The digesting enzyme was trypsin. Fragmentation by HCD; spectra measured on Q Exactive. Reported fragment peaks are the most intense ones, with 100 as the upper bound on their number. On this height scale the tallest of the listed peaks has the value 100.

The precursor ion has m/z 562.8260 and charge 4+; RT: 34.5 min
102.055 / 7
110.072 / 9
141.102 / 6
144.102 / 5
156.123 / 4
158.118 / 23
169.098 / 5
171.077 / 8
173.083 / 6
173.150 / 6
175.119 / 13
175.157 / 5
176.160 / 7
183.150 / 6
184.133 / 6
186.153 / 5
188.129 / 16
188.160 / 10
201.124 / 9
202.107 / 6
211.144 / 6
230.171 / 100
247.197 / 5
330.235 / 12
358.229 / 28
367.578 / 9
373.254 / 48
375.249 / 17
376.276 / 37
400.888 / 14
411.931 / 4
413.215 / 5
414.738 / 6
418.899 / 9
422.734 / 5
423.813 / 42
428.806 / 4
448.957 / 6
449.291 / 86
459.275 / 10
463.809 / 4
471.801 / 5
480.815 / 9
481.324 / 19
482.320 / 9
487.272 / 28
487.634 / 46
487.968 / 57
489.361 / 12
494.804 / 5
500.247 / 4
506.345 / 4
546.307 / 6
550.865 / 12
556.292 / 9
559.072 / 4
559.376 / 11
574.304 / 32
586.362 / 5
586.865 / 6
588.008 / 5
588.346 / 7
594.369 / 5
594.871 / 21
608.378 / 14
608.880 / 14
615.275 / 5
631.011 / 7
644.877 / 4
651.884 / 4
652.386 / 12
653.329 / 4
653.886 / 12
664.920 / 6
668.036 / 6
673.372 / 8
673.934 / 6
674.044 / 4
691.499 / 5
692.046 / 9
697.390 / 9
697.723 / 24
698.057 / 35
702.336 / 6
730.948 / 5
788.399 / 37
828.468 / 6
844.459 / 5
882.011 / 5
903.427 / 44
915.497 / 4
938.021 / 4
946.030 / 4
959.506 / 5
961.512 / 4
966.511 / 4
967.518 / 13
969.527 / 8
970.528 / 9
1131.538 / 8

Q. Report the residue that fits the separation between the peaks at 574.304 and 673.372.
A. That is a gap of 99.068, so it matches valine (V) (residue mass 99.068).

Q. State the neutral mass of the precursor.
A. Mass (neutral) 2247.275 Da, computed as (m/z − 1.00728) × 4.

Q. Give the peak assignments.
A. immonium E 102.055, cleaved tag 230.171, a1 330.235, b1 358.229, y5^3+ 373.254, y1 376.276, y3^2+ 423.813, y7^3+ 449.291, a2 459.275, y4^2+ 481.324, b2 487.272, y8^3+ 487.634, y8^3+ iso1 487.968, y2 489.361, int. DLDR 500.247, a3 546.307, y5-NH3^2+ 550.865, b3-H2O 556.292, y5^2+ 559.376, b3 574.304, y11^3+ 588.008, y11^3+ iso1 588.346, y6-NH3^2+ 608.378, y6-NH3^2+ iso1 608.880, y7-NH3^2+ 664.920, b4 673.372, y8^2+ 730.948, b5 788.399, b6 903.427, y12^2+ 946.030, b8 1131.538

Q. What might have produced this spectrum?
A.
- [TMT6plex]-QESVDDLDRDK[TMT6plex]LK[TMT6plex], probability 99%

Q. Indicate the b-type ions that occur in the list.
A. b1, b2, b3, b4, b5, b6 and b8.

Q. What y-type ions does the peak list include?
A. y1, y2, y3, y4, y5, y7, y8, y11 and y12.

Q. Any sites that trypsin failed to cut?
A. The chain stayed uncut after R9 and K11, which makes 2.